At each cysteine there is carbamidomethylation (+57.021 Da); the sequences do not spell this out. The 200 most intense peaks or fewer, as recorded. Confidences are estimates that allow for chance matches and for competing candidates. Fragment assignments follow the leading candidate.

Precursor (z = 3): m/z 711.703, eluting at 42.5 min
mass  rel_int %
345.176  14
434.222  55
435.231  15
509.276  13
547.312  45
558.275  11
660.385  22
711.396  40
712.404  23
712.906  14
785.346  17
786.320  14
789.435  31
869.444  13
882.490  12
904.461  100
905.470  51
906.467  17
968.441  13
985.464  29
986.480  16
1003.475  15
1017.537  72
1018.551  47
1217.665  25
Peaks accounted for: 434.222 = y4, 547.312 = y5, 660.385 = y6, 789.435 = y7, 904.461 = y8, 1017.537 = y9, 509.276 = y9++, 1217.665 = y11, 345.176 = b4, 1003.475 = b11, 785.346 = b9-H2O, 786.320 = b9-NH3, 985.464 = b11-H2O, 905.470 = y8 isotope, 906.467 = y8 2nd isotope
Peptide candidates:
1) STGVANDASLSLLDEILSEAK (confidence 90%)
Modified residues: none; Observed mass: 2132.087 Da

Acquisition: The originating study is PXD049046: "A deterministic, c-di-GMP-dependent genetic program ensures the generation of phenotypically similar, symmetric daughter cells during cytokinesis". The sample analysed here came from Myxococcus xanthus. The peptides result from digestion with trypsin. Tandem mass spectra were obtained on Orbitrap Exploris 480 by means of HCD fragmentation.